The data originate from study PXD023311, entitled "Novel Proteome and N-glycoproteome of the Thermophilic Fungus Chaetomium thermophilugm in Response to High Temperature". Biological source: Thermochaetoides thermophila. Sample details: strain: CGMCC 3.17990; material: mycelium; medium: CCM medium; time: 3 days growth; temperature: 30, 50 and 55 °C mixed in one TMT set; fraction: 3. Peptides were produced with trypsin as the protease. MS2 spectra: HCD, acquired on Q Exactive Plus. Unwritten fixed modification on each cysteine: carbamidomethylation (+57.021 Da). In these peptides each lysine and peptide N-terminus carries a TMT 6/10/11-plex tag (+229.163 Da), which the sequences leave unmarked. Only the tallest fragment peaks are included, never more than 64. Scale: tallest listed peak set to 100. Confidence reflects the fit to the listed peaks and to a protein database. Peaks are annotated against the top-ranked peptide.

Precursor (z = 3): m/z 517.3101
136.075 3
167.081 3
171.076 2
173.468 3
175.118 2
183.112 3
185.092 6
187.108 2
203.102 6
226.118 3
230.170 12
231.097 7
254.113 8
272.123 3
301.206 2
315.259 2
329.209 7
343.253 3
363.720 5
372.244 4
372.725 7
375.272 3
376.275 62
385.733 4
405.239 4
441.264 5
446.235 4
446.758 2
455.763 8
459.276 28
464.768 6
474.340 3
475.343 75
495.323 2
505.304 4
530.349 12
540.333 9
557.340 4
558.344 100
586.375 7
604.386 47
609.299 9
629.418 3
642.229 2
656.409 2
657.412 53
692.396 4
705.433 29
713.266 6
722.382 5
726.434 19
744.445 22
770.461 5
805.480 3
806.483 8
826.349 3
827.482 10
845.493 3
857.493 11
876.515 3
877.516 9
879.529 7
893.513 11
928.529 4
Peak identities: 376.275 y1, 475.343 y2, 604.386 y3, 705.433 y4, 806.483 y5, 893.513 y6, 301.206 b1, 372.244 b2, 459.276 b3, 558.344 b4, 657.412 b5, 744.445 b6, 845.493 b7, 586.375 y3-H2O, 441.264 b3-H2O, 540.333 b4-H2O, 726.434 b6-H2O, 827.482 b7-H2O, 928.529 b8-H2O, 530.349 a4, 629.418 a5, 185.092 internal TT-H2O, 187.108 internal SV, 203.102 internal TT, 231.097 internal TE, 230.170 cleaved tag
Proposed peptide: AASVVSTTEVK (very high, 99%)
Modified residues: only the fixed ones; Formula: C62[13C]8H122N14[15N]2O22; Theoretical neutral mass: 1548.9129 Da; Precursor mass error: -2.8 ppm; Backbone bonds with an ion: 10 of 10; Protein: cAMP-dependent protein kinase regulatory subunit (CTHT_0052350, G0SDM9); Observed mass: 1548.908 Da; Residues the ladder does not order: none